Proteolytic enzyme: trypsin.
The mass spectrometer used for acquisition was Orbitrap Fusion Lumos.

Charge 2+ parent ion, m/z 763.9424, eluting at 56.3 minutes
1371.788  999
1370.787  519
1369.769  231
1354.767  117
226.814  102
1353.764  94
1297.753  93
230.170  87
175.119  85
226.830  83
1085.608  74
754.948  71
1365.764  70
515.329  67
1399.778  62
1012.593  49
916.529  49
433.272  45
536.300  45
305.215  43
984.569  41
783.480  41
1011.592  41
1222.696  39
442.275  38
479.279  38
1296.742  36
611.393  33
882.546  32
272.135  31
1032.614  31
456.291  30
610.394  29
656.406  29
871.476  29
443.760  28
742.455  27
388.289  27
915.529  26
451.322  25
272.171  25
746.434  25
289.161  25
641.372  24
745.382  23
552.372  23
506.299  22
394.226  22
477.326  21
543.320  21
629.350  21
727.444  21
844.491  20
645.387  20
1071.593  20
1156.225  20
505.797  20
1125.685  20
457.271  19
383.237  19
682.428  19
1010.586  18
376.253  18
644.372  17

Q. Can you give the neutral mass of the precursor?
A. 1525.870 Da. Working: subtract the proton mass 1.00728 from the m/z, then multiply by 2.

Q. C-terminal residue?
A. That is arginine (R).

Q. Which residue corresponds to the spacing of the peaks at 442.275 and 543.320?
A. The observed gap, 101.045, agrees with the residue mass of threonine (T), 101.048.

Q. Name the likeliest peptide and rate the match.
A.
- [+304.2071]-HTIMVANLAPR, probability 99%

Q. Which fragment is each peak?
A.
175.12,y1
272.17,y2
305.22,cleaved tag
442.28,b1
443.76,b5²⁺
456.29,y4
479.28,b6²⁺
515.33,a2
536.30,b7²⁺
543.32,b2
641.37,y6
656.41,b3
871.48,y8
984.57,y9
1071.59,b7
1085.61,y10

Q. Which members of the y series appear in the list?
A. y1, y2, y4, y6, y8, y9 and y10.